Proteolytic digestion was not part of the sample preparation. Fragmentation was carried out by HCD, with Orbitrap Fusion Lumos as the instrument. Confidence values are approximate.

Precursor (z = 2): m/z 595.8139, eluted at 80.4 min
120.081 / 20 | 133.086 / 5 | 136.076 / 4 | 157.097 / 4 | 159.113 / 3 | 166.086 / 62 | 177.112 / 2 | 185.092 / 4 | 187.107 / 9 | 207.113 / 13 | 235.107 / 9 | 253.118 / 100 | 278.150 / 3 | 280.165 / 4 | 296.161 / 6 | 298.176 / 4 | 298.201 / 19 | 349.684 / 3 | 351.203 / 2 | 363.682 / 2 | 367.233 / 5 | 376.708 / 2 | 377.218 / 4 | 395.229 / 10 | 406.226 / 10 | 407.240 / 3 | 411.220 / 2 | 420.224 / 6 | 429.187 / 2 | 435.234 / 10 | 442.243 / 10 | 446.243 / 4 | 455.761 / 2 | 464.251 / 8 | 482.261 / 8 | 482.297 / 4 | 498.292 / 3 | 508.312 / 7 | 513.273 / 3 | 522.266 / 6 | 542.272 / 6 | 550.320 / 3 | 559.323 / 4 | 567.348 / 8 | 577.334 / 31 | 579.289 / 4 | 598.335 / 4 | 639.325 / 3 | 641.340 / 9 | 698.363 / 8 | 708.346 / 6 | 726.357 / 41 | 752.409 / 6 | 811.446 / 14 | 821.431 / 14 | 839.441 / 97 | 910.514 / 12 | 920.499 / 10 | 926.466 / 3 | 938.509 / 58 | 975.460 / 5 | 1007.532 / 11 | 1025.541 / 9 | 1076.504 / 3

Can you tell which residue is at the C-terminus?
The residue is phenylalanine (F).

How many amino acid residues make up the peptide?
Length: 11 residues.

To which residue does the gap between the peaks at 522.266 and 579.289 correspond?
Here the gap is 57.023, a match for glycine (G) with its residue mass of 57.021.

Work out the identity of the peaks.
y1 +F 166.086 | y2 +S 253.118 | b2 +SP 185.092 | b3 +I 298.176 | b4 +H 435.234 | b5 +S 522.266 | b6 +G 579.289 | b7 +F 726.357 | b7++ 363.682 | b8 +L 839.441 | b8++ 420.224 | b9 +V 938.509 | b10 +S 1025.541 | b10++ 513.273 | y2-H2O 235.107 | b3-H2O 280.165 | b7-H2O 708.346 | b8-H2O 821.431 | b8-H2O++ 411.220 | b9-H2O 920.499 | b10-H2O 1007.532 | a2 157.097 | a4 407.240 | a7 698.363 | a8 811.446 | a9 910.514 | internal VS-CO 159.113 | internal VS 187.107 | internal HSGF 429.187 | internal PIHSGF 639.325 | Imm-F 120.081

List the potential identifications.
1. SPIHSGFLVSF | 0.99

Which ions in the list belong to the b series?
b2, b3, b4, b5, b6, b7, b8, b9 and b10.

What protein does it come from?
Ankyrin-2 (ANK2, Q01484), residues 962 to 972 (not unique: other genes encoding it, 1).